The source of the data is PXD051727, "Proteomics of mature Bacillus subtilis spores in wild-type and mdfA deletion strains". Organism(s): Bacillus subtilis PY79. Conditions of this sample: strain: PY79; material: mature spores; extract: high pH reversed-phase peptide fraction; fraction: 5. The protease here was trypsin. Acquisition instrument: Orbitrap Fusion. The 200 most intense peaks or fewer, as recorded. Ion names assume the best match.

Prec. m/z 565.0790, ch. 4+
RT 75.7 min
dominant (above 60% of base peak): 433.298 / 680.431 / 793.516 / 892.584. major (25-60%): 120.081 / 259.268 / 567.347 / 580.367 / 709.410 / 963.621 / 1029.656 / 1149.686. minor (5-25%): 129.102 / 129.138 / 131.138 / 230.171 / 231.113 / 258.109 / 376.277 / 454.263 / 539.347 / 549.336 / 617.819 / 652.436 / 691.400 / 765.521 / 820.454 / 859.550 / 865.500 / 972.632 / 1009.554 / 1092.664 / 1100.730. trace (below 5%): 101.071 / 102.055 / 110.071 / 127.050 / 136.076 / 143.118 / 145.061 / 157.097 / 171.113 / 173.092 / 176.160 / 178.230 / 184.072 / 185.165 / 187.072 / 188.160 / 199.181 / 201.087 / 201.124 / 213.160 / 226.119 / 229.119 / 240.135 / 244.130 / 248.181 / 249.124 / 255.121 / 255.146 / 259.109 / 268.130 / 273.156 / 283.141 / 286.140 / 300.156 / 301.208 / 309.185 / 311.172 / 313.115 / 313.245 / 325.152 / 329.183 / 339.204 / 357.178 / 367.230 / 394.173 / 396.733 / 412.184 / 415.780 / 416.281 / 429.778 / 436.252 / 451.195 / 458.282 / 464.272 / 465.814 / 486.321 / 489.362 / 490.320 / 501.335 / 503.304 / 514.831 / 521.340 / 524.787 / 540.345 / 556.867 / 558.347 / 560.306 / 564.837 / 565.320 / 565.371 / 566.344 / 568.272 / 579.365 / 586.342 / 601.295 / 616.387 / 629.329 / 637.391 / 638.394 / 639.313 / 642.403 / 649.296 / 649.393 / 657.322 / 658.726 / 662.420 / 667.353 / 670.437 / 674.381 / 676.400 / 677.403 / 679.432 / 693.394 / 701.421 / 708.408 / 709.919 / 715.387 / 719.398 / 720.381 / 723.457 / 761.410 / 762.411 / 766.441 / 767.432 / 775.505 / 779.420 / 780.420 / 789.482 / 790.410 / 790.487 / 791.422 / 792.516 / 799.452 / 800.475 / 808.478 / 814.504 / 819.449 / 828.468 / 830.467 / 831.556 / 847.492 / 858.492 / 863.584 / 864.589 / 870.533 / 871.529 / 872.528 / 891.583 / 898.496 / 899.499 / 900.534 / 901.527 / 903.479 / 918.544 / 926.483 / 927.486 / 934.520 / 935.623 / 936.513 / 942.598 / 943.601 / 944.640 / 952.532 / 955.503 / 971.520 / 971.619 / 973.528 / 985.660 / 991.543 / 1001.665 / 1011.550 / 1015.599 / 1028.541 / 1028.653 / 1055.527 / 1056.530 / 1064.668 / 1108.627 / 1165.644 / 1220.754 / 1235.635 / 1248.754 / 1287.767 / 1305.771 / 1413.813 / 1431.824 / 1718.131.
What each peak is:
ion	m/z
y1 +K[TMT6plex]	376.277
y2 +G	433.298
y3 +F	580.367
y4 +E	709.410
y5 +V	808.478
y6 +G	865.500
y7 +S	952.532
y8 +G	1009.554
y9 +V	1108.627
y10 +G	1165.644
b1 +[TMT6plex]-H	367.230
b2 +S	454.263
b3 +I	567.347
b4 +I	680.431
b5 +I	793.516
b6 +V	892.584
b7 +A	963.621
b8 +E	1092.664
b9 +G	1149.686
b10 +V	1248.754
b11 +G	1305.771
y4-H2O	691.400
y6-H2O	847.492
y7-H2O	934.520
y8-H2O	991.543
b2-H2O	436.252
b3-H2O	549.336
b4-H2O	662.420
b5-H2O	775.505
b11-H2O	1287.767
b13-H2O	1431.824
b15-H2O 2+	830.467
a3	539.347
a4	652.436
a5	765.521
a6	864.589
a7	935.623
a8	1064.668
a10	1220.754
GS-H2O internal	127.050
GV-CO internal	129.102
VA-CO internal	143.118
GS internal	145.061
GV internal	157.097
VA internal	171.113
AE-CO internal	173.092
IV-CO internal	185.165
EG internal	187.072
AE internal	201.087
SI internal	201.124
IV internal	213.160
VGS-H2O internal	226.119
VE internal	229.119
VGS internal	244.130
AEG internal	258.109
EGV-H2O internal	268.130
EGV internal	286.140
VAE internal	300.156
VAEG internal	357.178
imm. E	102.055
imm. H	110.071
imm. F	120.081
whole tag	230.171
tag reporter	129.138
tag reporter	131.138
a3 isotope	540.345
What it could be:
1) [TMT6plex]-HSIIIVAEGVGSGVEFGK[TMT6plex] - confident
Calculated monoisotopic mass: 2256.2884 Da
Intensity explained: 74%
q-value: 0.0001
Protein: ATP-dependent 6-phosphofructokinase (pfkA, O34529)
Position in protein: 215-232
Species: Bacillus subtilis
Measured neutral mass: 2256.287 Da
Order not shown by the fragments: none
Likely interfering peptide: [TMT6plex]-VEFSSFEFNK[TMT6plex]/3 at m/z 564.64, with b2 458.282, y2 490.320, y3 637.391, b5 779.420, b6 926.483, b7 1055.527